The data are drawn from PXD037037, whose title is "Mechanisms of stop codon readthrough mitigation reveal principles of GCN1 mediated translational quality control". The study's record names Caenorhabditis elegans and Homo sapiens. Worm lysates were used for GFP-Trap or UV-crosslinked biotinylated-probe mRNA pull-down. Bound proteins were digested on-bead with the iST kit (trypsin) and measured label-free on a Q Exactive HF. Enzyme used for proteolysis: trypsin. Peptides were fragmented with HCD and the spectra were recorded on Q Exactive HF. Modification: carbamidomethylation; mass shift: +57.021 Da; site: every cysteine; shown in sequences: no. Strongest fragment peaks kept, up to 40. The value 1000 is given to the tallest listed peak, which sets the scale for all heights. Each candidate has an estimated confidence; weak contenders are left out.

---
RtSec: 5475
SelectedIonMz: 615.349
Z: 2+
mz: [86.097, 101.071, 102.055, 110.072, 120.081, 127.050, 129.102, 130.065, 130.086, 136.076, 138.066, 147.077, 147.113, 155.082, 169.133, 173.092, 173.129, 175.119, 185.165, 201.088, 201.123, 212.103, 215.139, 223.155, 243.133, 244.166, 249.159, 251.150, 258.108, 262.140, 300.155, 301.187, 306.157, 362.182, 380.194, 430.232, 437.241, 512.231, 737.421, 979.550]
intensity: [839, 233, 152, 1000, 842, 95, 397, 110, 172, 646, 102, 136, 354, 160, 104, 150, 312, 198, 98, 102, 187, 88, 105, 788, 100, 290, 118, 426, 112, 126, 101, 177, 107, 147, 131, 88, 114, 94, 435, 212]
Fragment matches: 147.113 (y1) | 244.166 (y2) | 301.187 (y3) | 430.232 (y4) | 737.421 (y7) | 979.550 (y9) | 251.150 (b2) | 380.194 (b3) | 129.102 (y1-18) | 130.086 (y1-17) | 362.182 (b3-18) | 223.155 (a2) | 155.082 (int(GP)) | 215.139 (int(IE-28)) | 243.133 (int(IE)) | 300.155 (int(IEG)) | 437.241 (int(ELPP)) | 86.097 (imm L/I) | 102.055 (imm E) | 110.072 (imm H)
Best match: HIELPPIEGPK
Confidence: 0.99
Elemental formula: C57H92N14O16; Intensity explained: 61%; Protein match: Set1/Ash2 histone methyltransferase complex subunit ash-2 (ash-2, G5EFZ3); Protein positions: 206-216; Species: Caenorhabditis elegans; Residues whose order the peaks leave open: H1-I2, P5-I7